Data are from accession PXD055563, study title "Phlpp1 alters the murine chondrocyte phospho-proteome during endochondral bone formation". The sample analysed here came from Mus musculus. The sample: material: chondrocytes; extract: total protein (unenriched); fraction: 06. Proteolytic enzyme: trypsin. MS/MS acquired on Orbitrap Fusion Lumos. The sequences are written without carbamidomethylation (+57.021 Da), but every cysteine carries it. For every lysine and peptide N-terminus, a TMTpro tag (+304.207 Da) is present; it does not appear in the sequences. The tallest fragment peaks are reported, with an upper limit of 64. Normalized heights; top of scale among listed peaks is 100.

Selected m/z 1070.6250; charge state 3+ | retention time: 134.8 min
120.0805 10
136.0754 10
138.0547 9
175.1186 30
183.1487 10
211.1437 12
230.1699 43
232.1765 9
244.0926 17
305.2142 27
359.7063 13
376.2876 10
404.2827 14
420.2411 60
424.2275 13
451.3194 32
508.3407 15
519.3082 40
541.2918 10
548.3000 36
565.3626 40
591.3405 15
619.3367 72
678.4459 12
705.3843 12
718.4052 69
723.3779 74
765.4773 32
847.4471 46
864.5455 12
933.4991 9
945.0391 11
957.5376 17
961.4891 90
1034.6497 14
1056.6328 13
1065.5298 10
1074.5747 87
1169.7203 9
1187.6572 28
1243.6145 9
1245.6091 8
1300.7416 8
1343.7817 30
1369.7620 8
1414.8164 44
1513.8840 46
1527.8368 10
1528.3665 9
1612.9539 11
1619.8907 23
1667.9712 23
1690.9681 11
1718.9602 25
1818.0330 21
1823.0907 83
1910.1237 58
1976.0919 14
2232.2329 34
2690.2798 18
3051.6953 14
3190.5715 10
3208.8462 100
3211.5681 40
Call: unassigned
Neutral mass: 3208.853 Da